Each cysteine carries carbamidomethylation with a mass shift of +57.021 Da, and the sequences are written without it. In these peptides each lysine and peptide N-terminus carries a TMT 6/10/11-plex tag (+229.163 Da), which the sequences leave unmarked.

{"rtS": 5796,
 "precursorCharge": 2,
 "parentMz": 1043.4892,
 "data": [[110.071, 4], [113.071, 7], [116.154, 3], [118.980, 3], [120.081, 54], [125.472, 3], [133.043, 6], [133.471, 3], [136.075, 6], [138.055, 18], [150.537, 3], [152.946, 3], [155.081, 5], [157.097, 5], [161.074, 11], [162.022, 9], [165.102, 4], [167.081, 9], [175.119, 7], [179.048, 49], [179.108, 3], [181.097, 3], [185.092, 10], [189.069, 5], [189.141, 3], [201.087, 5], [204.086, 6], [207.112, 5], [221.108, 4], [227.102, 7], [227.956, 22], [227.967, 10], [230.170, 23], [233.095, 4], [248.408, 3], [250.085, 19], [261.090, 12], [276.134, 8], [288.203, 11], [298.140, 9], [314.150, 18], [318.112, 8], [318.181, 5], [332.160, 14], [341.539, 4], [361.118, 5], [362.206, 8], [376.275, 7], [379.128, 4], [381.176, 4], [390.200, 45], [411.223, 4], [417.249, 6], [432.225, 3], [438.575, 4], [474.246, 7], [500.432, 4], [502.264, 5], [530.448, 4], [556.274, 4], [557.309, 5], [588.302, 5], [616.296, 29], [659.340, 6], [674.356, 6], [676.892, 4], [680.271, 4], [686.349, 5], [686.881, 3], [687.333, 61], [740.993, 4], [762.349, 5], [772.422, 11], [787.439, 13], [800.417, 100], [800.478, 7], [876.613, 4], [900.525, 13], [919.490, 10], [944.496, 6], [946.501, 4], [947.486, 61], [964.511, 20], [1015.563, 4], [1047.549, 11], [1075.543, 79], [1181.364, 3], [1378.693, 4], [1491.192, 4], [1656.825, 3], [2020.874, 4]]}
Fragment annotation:
F immonium: 120.08
C(cam) immonium: 133.04
int. PS-CO: 157.10
int. GM-CO: 161.07
int. PS-H2O: 167.08
y1: 179.05
int. PS: 185.09
int. GM: 189.07
int. EA: 201.09
int. PE: 227.10
intact tag: 230.17
int. ME-CO: 233.10
y2: 250.09
int. ME: 261.09
int. FQ: 276.13
int. PEA: 298.14
int. PSF-H2O: 314.15
int. GME: 318.11
int. FLG: 318.18
int. PSF: 332.16
y3-H2O: 361.12
a1: 362.21
y3: 379.13
b1: 390.20
int. PEAL: 411.22
int. PSFLG: 502.26
a3: 588.30
b3: 616.30
a4: 659.34
y6: 680.27
int. PEALFQ: 686.35
b4: 687.33
a5: 772.42
b5: 800.42
a6: 919.49
b6: 947.49
a7: 1047.55
b7: 1075.54
Ranking:
  CPEALFQPSFLGMEAC	0.99
PTMs: only the fixed ones | Formula: C89[13C]4H141N20[15N]O27S3 | Calculated monoisotopic mass: 2084.9572 Da | Error: +3.2 ppm | Backbone bonds with an ion: 10 of 15 | From protein: Actin-5C (Act5C, P10987) | Location: 258-273 | Species: Drosophila melanogaster | Observed mass: 2084.964 Da | Cleavage: one end was not made by the enzyme | Stretches of unproven order: P2-E3, P8-F10, L11-M13

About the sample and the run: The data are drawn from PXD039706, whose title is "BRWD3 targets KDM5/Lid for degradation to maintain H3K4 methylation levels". Species of origin: Drosophila melanogaster. 18-24 h embryos lysed in NP40 buffer; anti-HA magnetic bead IP; methanol/chloroform precipitation, trypsin digestion, TMT10plex labelling, pooled; MudPIT (C18/SCX) nanoLC-MS/MS with data-dependent HCD on Orbitrap. Experimental condition: material: embryos; time: 18-24 h after egg laying; extract: anti-HA immunoprecipitation; mixed conditions: BRWD3-HA IP and Oregon-R control IP, 3 replicates each. Proteins were subjected to digestion with trypsin. Spectra were recorded on Orbitrap Fusion using HCD fragmentation.